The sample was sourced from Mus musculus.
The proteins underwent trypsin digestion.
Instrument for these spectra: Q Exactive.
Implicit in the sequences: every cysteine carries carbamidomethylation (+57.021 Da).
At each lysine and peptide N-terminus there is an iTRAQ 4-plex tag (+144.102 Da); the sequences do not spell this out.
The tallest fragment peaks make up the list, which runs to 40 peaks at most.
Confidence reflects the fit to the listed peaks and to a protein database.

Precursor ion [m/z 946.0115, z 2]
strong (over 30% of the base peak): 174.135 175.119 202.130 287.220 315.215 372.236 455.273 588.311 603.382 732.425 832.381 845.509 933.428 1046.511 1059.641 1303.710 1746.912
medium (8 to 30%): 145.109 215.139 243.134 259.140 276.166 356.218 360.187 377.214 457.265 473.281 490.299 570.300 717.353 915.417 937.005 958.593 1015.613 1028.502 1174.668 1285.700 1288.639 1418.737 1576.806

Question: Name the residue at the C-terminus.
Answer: It is arginine (R).

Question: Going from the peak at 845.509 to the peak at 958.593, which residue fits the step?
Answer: The spacing comes out at 113.084. That corresponds to leucine or isoleucine (L/I), residue mass 113.084.

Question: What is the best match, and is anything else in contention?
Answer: GLGTDEDTLIEILTTR
Est. probability: 99%

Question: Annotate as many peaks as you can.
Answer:
whole tag 145.109
a_1 174.135
y_1 175.119
b_1 202.130
int TL 215.139
int IE 243.134
y_2-NH3 259.140
y_2 276.166
a_2 287.220
b_2 315.215
int LIE 356.218
y_3-NH3 360.187
b_3 372.236
y_3 377.214
b_4-H2O 455.273
int TLIE 457.265
b_4 473.281
y_4 490.299
b_5-H2O 570.300
b_5 588.311
y_5 603.382
b_6 717.353
y_6 732.425
b_7 832.381
y_7 845.509
b_8-H2O 915.417
b_8 933.428
parent-H2O 2+ 937.005
y_8 958.593
b_9-H2O 1028.502
b_9 1046.511
y_9 1059.641
y_10 1174.668
y_11-H2O 1285.700
b_11 1288.639
y_11 1303.710
y_12 1418.737
y_14 1576.806

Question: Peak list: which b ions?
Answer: b1, b2, b3, b4, b5, b6, b7, b8, b9 and b11.

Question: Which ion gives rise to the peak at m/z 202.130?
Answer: At m/z 202.130: b_1, corresponding to the first residue (G), charge 1+.

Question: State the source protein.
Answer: Annexin A1 (Anxa1, P10107), residues 129 to 144.